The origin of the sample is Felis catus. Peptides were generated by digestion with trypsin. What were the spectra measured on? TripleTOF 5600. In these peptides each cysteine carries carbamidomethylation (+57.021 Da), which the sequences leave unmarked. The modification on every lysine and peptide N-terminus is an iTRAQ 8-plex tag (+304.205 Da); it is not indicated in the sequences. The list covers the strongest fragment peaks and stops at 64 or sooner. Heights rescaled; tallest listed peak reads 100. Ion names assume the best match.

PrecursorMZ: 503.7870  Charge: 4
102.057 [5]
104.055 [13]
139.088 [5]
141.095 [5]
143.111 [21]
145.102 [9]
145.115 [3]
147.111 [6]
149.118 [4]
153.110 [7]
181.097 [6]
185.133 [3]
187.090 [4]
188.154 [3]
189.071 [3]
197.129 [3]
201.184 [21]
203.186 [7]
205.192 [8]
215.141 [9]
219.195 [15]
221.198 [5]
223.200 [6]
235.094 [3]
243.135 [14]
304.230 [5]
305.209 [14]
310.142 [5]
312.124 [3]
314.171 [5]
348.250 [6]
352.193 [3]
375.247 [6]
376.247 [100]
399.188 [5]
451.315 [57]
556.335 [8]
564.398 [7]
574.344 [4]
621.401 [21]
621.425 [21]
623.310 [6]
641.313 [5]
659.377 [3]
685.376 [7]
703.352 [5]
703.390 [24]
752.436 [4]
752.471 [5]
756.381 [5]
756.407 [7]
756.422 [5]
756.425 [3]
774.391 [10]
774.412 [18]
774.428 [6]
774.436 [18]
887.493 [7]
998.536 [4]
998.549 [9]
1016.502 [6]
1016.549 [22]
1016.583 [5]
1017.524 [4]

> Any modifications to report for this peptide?
No, there is none to report.

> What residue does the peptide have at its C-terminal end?
K, that is, lysine.

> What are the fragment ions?
451.315 y1+ +K; 564.398 y2+ +L; 621.425 y3+ +G; 752.471 y4+ +M; 376.247 b1+ +A; 574.344 b3+ +PT; 703.390 b4+ +E; 774.428 b5+ +A; 1016.549 b7+ +LE; 556.335 b3-H2O+; 685.376 b4-H2O+; 756.422 b5-H2O+; 998.549 b7-H2O+; 348.250 a1+; 314.171 internal-EAL; 399.188 internal-PTEA; 641.313 internal-PTEALE; 104.055 M immonium; 305.209 intact tag

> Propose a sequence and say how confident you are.
APTEALEIMMGLK
Probability: 0.99
Lower-ranked matches: nothing close